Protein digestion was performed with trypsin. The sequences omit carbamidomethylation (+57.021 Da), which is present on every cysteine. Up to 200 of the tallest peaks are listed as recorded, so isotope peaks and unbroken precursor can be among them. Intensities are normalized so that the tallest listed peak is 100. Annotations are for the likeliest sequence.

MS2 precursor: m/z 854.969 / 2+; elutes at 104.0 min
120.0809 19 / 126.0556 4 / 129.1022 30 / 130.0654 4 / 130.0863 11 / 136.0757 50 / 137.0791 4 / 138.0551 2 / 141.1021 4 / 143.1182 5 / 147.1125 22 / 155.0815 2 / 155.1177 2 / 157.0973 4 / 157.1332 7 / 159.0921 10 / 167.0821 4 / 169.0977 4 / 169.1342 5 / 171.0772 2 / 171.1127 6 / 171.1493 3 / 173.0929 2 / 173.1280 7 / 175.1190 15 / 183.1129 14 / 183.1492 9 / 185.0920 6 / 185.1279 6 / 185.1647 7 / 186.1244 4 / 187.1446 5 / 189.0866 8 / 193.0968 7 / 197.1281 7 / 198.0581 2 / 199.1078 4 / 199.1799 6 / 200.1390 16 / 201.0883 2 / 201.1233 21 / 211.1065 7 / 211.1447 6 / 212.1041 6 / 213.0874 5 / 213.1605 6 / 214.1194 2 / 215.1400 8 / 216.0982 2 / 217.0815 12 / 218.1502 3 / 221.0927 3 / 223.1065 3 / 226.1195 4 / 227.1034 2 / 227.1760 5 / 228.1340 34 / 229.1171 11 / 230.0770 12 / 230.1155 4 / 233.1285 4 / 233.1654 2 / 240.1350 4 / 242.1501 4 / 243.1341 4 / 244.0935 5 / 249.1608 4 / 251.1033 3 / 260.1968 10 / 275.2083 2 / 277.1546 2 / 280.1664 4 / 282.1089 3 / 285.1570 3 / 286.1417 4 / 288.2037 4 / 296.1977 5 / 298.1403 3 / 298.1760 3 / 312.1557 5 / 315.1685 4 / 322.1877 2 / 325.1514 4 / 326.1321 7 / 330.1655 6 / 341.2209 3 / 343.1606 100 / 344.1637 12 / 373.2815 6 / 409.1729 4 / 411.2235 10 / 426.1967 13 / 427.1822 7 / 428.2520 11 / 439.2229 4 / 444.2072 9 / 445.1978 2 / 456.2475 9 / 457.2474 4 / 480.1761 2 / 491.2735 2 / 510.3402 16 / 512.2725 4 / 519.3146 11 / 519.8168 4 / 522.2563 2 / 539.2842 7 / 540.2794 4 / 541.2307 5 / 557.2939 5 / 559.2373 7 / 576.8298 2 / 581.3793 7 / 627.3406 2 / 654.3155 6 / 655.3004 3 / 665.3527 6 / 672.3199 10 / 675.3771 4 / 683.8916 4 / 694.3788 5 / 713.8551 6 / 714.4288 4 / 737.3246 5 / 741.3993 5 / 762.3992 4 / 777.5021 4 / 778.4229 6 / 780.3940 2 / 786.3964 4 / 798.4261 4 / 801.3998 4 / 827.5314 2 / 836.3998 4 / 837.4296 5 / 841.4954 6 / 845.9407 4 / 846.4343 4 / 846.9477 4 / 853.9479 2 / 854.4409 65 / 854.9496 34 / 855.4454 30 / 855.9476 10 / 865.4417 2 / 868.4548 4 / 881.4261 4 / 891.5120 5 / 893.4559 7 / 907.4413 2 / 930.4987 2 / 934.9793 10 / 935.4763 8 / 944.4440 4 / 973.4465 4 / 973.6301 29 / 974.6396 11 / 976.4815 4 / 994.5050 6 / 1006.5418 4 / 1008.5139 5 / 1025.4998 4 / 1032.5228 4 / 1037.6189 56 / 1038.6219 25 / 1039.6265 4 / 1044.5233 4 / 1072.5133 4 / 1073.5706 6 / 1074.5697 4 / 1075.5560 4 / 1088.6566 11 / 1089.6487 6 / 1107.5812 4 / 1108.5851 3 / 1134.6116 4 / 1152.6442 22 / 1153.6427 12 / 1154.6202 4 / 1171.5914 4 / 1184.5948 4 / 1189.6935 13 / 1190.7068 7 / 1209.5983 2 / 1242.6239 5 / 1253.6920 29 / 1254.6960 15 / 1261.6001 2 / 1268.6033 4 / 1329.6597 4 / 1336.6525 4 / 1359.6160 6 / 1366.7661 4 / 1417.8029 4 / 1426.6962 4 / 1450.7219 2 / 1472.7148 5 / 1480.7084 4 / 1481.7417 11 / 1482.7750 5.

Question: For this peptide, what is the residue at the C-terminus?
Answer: The residue is lysine (K).

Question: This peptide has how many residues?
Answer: 15 residues long.

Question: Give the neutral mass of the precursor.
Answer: In daltons, 1707.923, from (m/z − 1.00728) × 2.

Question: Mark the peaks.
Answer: [(147.11, "y1"), (260.20, "y2"), (373.28, "y3"), (510.34, "y4"), (581.38, "y5"), (841.50, "y7"), (1037.62, "y9"), (519.31, "y9^2"), (1152.64, "y10"), (576.83, "y10^2"), (1253.69, "y11"), (1366.77, "y12"), (683.89, "y12^2"), (741.40, "y13^2"), (798.43, "y14^2"), (228.13, "b2"), (343.16, "b3"), (456.25, "b4"), (557.29, "b5"), (672.32, "b6"), (1336.65, "b12"), (129.10, "y1-H2O"), (130.09, "y1-NH3"), (777.50, "y7-CH4SO"), (1189.69, "y11-CH4SO"), (675.38, "y12-NH3^2"), (1417.80, "y13-CH4SO"), (211.11, "b2-NH3"), (325.15, "b3-H2O"), (326.13, "b3-NH3"), (439.22, "b4-NH3"), (539.28, "b5-H2O"), (654.32, "b6-H2O"), (655.30, "b6-NH3"), (200.14, "a2"), (315.17, "a3"), (428.25, "a4"), (312.16, "internal DPV"), (322.19, "internal LAH"), (330.17, "internal DLT"), (344.16, "internal PVM(+15.99)"), (444.21, "internal NDLT"), (457.25, "internal PVM(+15.99)L"), (519.82, "y9^2 M+1"), (1038.62, "y9 M+1"), (1039.63, "y9 M+2"), (1153.64, "y10 M+1"), (1190.71, "y11-CH4SO M+1"), (1254.70, "y11 M+1")]

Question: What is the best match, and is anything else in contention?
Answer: INDLTDPVM(+15.99)LAHLLK, 99%

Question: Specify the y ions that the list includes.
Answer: y1, y2, y3, y4, y5, y7, y9, y10, y11, y12, y13 and y14.

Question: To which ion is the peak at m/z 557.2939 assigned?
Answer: m/z 557.2939 represents b5, namely the first 5 residues (INDLT), charge 1+.